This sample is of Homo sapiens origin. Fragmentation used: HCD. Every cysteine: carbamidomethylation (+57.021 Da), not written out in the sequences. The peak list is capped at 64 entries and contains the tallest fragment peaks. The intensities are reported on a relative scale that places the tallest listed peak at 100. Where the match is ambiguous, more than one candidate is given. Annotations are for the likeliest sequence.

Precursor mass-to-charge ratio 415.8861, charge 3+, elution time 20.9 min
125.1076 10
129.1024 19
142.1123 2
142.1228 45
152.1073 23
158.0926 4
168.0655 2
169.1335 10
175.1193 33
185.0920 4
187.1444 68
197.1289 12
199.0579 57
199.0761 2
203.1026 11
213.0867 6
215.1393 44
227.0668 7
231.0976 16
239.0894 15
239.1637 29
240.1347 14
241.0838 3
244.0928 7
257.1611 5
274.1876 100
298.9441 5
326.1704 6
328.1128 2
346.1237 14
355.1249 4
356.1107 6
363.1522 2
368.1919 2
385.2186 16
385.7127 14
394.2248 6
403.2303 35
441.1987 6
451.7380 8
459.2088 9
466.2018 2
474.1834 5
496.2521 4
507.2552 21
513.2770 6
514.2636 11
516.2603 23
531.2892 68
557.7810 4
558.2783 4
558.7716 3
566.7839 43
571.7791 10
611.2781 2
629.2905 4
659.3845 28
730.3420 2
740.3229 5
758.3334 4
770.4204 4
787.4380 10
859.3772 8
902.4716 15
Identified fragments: 175.1193 (y1 +R), 274.1876 (y2 +V), 403.2303 (y3 +E), 531.2892 (y4 +Q), 659.3845 (y5 +K), 787.4380 (y6 +Q), 394.2248 (y6++), 902.4716 (y7 +D), 451.7380 (y7++), 516.2603 (y8++ +E), 566.7839 (y9++ +T), 215.1393 (b2 +LT), 459.2088 (b4 +ED), 158.0926 (y1-NH3), 257.1611 (y2-NH3), 385.2186 (y3-H2O), 513.2770 (y4-H2O), 514.2636 (y4-NH3), 770.4204 (y6-NH3), 385.7127 (y6-NH3++), 507.2552 (y8-H2O++), 557.7810 (y9-H2O++), 197.1289 (b2-H2O), 326.1704 (b3-H2O), 441.1987 (b4-H2O), 187.1444 (a2), 203.1026 (internal-TE-CO), 213.0867 (internal-TE-H2O), 231.0976 (internal-TE), 244.0928 (internal-DQ), 328.1128 (internal-TED-H2O), 346.1237 (internal-TED), 474.1834 (internal-TEDQ), 558.2783 (y9-H2O++ isotope)
Plausible peptides:
1. LTEDQKQEVR [99%]
Mods: none; Molecular formula: C51H88N16O20; Precursor error: +0.3 ppm; Explained intensity: 69%; Bond coverage: 9 of 9; Measured neutral mass: 1244.636 Da